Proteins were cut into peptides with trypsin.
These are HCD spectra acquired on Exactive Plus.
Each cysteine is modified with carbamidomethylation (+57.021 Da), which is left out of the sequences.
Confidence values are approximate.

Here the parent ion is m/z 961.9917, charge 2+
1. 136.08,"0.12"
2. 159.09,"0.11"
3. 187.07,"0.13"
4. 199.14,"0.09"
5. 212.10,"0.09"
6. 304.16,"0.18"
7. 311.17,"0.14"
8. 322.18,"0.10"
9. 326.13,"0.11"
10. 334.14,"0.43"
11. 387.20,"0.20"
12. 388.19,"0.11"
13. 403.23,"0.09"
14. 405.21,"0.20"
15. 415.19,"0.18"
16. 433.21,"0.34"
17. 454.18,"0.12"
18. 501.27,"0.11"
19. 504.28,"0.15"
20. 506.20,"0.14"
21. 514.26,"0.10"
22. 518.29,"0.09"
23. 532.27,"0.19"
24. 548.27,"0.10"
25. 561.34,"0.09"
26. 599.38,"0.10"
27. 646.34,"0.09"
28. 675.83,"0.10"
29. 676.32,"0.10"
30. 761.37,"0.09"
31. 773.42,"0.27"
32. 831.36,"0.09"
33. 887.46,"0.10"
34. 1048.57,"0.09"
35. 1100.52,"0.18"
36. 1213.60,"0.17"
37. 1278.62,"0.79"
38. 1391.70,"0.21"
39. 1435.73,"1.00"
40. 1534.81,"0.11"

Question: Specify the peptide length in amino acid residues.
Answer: Residue count: 17.

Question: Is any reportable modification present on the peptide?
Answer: None.

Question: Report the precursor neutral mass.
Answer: Using (m/z − 1.00728) × 2, the mass is 1921.969 Da.

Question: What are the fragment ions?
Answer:
y5 561.34
y7 773.42
y8 887.46
y11 1278.62
y12 1391.70
b2 187.07
b3 334.14
b4 433.21
b5 532.27
b4-H2O 415.19
b5-H2O 514.26
a4 405.21
a5 504.28
internal VV 199.14
internal NP 212.10
internal GFV 304.16
internal GFVV 403.23
internal PYMN 506.20
Imm-Y 136.08

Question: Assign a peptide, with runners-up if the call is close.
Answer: EGFVVLPYMNPDLMVAK [0.99]

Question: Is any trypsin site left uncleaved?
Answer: Missed cleavages: none.

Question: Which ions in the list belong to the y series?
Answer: y5, y7, y8, y11 and y12.

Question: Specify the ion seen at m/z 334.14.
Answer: What appears at m/z 334.14 is b3, namely the first 3 residues (EGF), charge 1+.

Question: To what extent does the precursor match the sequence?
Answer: That is an error of +0.3 ppm, since the calculated m/z is 961.9914.